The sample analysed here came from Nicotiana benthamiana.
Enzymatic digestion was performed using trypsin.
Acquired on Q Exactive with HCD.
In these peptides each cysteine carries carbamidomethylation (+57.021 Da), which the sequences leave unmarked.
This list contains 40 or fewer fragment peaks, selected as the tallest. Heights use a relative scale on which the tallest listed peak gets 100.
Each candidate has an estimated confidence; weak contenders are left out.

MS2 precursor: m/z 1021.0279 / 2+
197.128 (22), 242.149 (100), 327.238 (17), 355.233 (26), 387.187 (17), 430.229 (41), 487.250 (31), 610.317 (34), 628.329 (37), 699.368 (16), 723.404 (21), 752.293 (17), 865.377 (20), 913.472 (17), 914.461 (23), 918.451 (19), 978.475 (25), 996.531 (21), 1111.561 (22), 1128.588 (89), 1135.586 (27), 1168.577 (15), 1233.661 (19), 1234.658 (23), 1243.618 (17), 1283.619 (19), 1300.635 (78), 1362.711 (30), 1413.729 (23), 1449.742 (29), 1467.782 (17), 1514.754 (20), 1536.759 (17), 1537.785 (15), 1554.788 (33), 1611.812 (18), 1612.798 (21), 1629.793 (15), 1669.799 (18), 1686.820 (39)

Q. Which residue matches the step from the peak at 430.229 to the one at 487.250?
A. The gap amounts to 57.021; the matching residue is glycine (G) at residue mass 57.021.

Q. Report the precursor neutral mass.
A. Using (m/z − 1.00728) × 2, the mass is 2040.041 Da.

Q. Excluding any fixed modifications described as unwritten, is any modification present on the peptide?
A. None to report.

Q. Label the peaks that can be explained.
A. b3+ = 242.149 | a4+ = 327.238 | b4+ = 355.233 | int(IGDT) = 387.187 | y4+ = 430.229 | y5+ = 487.250 | b7-H2O+ = 610.317 | b7+ = 628.329 | b8-H2O+ = 723.404 | y9+ = 918.451 | y11-NH3+ = 1111.561 | y11+ = 1128.588 | b13-NH3+ = 1234.658 | y12+ = 1243.618 | y13-NH3+ = 1283.619 | y13+ = 1300.635 | y14+ = 1413.729 | y15+ = 1514.754 | b16+ = 1554.788 | b17+ = 1611.812 | y16+ = 1629.793 | y17-NH3+ = 1669.799 | y17+ = 1686.820

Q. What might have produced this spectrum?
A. AAVIGDTIGDPLKDTSGPSLN
Est. probability: 0.99

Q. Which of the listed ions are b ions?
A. b3, b4, b7, b16 and b17.

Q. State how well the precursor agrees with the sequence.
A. The theoretical value, m/z 1021.0260, yields a relative error of +1.8 ppm.

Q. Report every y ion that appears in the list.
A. y4, y5, y9, y11, y12, y13, y14, y15, y16 and y17.

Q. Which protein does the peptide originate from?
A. H(+)-exporting diphosphatase (LOC104216758, A0A1U7VAX0, Nicotiana sylvestris), residues 721 to 741 (shared; other genes: 6).